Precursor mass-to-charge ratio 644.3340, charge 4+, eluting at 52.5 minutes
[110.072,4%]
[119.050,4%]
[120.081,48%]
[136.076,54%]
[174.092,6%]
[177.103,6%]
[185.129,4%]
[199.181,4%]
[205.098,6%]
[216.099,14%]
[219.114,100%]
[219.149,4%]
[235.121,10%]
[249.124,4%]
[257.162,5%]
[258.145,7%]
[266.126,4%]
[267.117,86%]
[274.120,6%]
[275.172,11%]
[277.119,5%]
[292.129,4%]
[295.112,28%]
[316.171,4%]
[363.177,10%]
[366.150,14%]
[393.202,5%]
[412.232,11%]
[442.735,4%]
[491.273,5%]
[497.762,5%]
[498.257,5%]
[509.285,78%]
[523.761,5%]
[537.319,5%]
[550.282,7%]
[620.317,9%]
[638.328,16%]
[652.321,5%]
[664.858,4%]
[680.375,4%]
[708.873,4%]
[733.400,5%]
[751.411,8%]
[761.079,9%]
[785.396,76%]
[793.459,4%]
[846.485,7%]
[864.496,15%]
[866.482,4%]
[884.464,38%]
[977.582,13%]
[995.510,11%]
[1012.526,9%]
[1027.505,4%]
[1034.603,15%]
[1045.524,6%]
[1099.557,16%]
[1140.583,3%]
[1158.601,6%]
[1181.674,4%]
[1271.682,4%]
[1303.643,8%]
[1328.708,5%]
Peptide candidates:
1. YMALIQHSTIIGFSQVFEPHQK [99%]
Modifications: none | Chemical formula: C119H180N30O32S | Matched intensity: 75% | Backbone bonds with an ion: 14 of 21 | Source protein: Interleukin-17 receptor B (IL17RB, Q9NRM6) | Residues: 207-228 | Species: Homo sapiens | Order not shown by the fragments: Y1-M2, L4-T9, Q21-K22
What each peak is: 275.17: y2, 412.23: y3, 509.29: y4, 638.33: y5, 785.40: y6, 393.20: y6 2+, 884.46: y7, 442.74: y7 2+, 1012.53: y8, 1099.56: y9, 550.28: y9 2+, 1303.64: y11, 652.32: y11 2+, 708.87: y12 2+, 295.11: b2, 366.15: b3, 1045.52: b9, 1158.60: b10, 1271.68: b11, 1328.71: b12, 664.86: b12 2+, 257.16: y2-H2O, 258.15: y2-NH3, 491.27: y4-H2O, 620.32: y5-H2O, 497.76: y8-H2O 2+, 498.26: y8-NH3 2+, 1027.51: b9-H2O, 1140.58: b10-H2O, 267.12: a2, 177.10: int(GF-CO), 185.13: int(AL), 205.10: int(GF), 216.10: int(SQ), 235.12: int(PH), 249.12: int(FE-CO), 266.13: int(QH), 274.12: int(GFS-H2O), 277.12: int(FE), 292.13: int(GFS), 316.17: int(MAL), 363.18: int(PHQ), 110.07: imm. H, 120.08: imm. F, 136.08: imm. Y

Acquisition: The sample under study is from Homo sapiens. Proteins were digested with trypsin. MS2 fragmentation method: HCD.